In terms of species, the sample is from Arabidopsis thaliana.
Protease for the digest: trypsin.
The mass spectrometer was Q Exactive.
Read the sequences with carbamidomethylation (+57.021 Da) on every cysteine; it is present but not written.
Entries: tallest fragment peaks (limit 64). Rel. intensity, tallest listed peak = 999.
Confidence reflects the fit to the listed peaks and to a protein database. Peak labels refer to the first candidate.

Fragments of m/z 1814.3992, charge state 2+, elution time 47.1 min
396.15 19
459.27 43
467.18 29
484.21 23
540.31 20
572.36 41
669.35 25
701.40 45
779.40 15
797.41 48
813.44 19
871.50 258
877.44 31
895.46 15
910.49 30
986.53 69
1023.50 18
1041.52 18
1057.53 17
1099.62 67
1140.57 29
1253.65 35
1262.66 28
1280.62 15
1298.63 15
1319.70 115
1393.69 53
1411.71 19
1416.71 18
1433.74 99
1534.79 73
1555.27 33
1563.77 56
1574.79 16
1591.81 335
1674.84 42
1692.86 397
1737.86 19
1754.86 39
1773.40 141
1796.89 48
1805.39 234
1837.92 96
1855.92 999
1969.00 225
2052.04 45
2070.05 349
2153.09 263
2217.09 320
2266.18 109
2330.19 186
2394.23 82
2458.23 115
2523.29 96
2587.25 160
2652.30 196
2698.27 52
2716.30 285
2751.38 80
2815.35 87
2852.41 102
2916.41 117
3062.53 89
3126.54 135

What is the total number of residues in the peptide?
Peptide length = 33 residues.

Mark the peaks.
y4 459.27; y5 +I 572.36; y6 +E 701.40; y8 +GL 871.50; y9 +D 986.53; y10 +L 1099.62; y11 +Y 1262.66; y12 +G 1319.70; y13 +N 1433.74; y14 +T 1534.79; y15 +G 1591.81; y16 +T 1692.86; y17 +Y 1855.92; y18 +I 1969.00; y19 +T 2070.05; y20 +M(ox) 2217.09; y21 +I 2330.19; y22 +Q 2458.23; y23 +E 2587.25; y24 +E 2716.30; y25 +V 2815.35; y26 +T 2916.41; y28 +PL 3126.54; y28^2+ 1563.77; b10 1041.52; b12 +EQ 1298.63; b13 +I 1411.71; y13-17 1416.71; y15-17 1574.79; y16-18 1674.84; y17-18 1837.92; y19-18 2052.04; y20-64 2153.09; y21-64 2266.18; y22-64 2394.23; y23-64 2523.29; y24-18 2698.27; y25-64 2751.38; y28-17^2+ 1555.27; b5-18 484.21; b9-17 895.46; b10-18 1023.50; b12-18 1280.62; b13-18 1393.69; b16-18 1754.86; parent-18^2+ 1805.39; PLTVE internal 540.31; PLTVEE internal 669.35

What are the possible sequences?
QSQSAPLTVEEQIM(ox)TIYTGTNGYLDGLEIGQVR
Confidence: near certain, 99%
Close rivals: none in contention

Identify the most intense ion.
The annotation at m/z 1855.92 is y17, which stands for the last 17 residues (YTGTNGYLDGLEIGQVR), charge 1+.

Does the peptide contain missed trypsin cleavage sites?
Zero.